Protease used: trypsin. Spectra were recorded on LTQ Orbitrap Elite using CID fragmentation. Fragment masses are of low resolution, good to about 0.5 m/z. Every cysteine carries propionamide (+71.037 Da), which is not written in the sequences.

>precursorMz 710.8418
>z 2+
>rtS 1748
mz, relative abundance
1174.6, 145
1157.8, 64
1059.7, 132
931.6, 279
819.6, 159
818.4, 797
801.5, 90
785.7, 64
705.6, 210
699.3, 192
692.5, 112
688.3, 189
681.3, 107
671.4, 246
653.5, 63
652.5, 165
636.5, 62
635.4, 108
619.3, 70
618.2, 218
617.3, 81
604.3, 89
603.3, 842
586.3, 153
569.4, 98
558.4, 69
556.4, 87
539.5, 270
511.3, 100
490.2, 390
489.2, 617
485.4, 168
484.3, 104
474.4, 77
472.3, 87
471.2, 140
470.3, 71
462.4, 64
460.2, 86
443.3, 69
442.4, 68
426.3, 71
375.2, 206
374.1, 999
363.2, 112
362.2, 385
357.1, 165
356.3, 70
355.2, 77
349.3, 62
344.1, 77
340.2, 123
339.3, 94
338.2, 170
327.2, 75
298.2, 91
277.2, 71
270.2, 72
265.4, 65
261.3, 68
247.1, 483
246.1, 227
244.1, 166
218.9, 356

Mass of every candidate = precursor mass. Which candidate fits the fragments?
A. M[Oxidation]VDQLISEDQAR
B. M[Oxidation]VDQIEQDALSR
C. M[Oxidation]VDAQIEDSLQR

A, that is, M[Oxidation]VDQLISEDQAR.

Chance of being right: 99%
Assignments: 246.1 [y2 +AR] | 374.1 [y3 +Q] | 489.2 [y4 +D] | 618.2 [y5 +E] | 705.6 [y6 +S] | 818.4 [y7 +I] | 931.6 [y8 +L] | 1059.7 [y9 +Q] | 1174.6 [y10 +D] | 247.1 [b2 +M[Oxidation]V] | 362.2 [b3 +D] | 603.3 [b5 +QL] | 471.2 [y4-H2O] | 344.1 [b3-H2O] | 586.3 [b5-NH3] | 699.3 [b6-NH3] | 218.9 [a2] | 462.4 [a4] | 688.3 [y6-NH3 or a6] | 363.2 [b3 13C] | 375.2 [y3 13C] | 604.3 [b5 13C] | 619.3 [y5 13C]